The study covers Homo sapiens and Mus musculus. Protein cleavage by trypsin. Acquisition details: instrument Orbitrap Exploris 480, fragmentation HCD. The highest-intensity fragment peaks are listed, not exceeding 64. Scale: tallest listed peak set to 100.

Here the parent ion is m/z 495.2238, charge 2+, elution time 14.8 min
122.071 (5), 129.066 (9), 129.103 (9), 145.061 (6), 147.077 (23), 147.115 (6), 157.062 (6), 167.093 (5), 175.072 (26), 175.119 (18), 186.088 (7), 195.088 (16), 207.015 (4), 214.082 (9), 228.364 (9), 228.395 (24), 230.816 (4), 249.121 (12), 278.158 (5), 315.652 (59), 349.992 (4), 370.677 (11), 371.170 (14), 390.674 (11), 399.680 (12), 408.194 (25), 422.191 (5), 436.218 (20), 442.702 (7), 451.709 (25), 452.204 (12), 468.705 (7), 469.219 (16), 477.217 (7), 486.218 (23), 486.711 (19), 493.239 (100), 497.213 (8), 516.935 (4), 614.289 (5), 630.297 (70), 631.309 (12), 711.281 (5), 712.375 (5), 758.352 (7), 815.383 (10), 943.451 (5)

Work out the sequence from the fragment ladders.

Neutral precursor mass: 988.433 Da, from m/z 495.2238 at charge 2+.

The y series goes from the C-terminus, and its starting value is water plus a proton (19.018):
y1 175.119: +156.101 = R
y? 436.218: +261.099 = a gap, perhaps F + N
y? 493.239: +57.021 = G
y? 630.297: +137.058 = H
y? 758.352: +128.055 = Q
y? 815.383: +57.031 = G
Interval from the last y ion to the full peptide (MH+): 174.06 = a gap, perhaps A + C, or S + S

b ladder from the N-terminus, baseline proton = 1.007:
b2 175.072: +174.065 = a gap, perhaps A + C, or S + S
b? 497.213: +322.141 = a gap, left open

From these steps alone: <174.065>GQHG<261.099>R.

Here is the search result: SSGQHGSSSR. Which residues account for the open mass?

174.065 Da is SS, whose residues add up to 174.064.
261.099 Da is SSS, whose residues add up to 261.096.
Peptide mass: 988.432 Da (calculated).

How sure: very high
Peak assignments:
y1	175.12
y4	436.22
y5	493.24
y6	630.30
y6++	315.65
y7	758.35
y8	815.38
y8++	408.19
y9++	451.71
b2	175.07
b5	497.21
y7-H2O++	370.68
y7-NH3++	371.17
y8-NH3++	399.68
y9-H2O++	442.70
b2-H2O	157.06
b3-H2O	214.08
a2	147.08
a5	469.22
parent-H2O++	486.22
parent-NH3++	486.71
int(SG)	145.06
int(HG-CO)	167.09
int(GQ)	186.09
int(HG)	195.09